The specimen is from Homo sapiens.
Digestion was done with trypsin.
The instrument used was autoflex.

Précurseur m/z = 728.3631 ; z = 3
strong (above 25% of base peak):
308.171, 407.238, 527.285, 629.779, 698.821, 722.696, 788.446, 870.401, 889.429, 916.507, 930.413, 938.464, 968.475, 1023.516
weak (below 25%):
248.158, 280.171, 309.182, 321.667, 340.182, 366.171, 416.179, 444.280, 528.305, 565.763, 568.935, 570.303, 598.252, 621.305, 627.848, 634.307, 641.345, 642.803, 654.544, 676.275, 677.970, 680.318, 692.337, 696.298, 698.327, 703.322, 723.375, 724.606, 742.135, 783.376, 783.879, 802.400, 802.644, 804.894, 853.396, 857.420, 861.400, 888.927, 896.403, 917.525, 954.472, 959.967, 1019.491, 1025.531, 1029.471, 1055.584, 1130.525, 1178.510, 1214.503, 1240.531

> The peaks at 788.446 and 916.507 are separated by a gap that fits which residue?
The residue matching the gap of 128.061 is glutamine (Q), residue mass 128.059.

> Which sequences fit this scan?
* HK(ac)VYAC(cam)EVTHQGLSSPVTK, probability 90%

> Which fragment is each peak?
[(248.158, "y2"), (444.280, "y4"), (788.446, "y8"), (916.507, "y9"), (527.285, "y10 2+"), (888.927, "y16 2+"), (938.464, "y17 2+"), (1023.516, "y18 2+"), (308.171, "b2"), (407.238, "b3"), (570.303, "b4"), (641.345, "b5"), (930.413, "b7"), (1029.471, "b8"), (1130.525, "b9"), (565.763, "b9 2+"), (634.307, "b10 2+"), (698.327, "b11 2+"), (783.376, "b13 2+"), (870.401, "b15 2+"), (968.475, "b17 2+"), (861.400, "b15-H2O 2+"), (959.967, "b17-NH3 2+"), (280.171, "a2"), (722.696, "prec-NH3 3+"), (783.879, "b13 2+ 13C")]

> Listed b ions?
b2, b3, b4, b5, b7, b8, b9, b10, b11, b13, b15 and b17.

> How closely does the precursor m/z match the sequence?
Using the theoretical m/z of 728.3686, one obtains an error of -7.6 ppm.

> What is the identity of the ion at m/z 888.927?
The signal at m/z 888.927 is annotated y16 2+: the last 16 residues (YACEVTHQGLSSPVTK), charge 2+.

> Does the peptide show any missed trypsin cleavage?
It has none.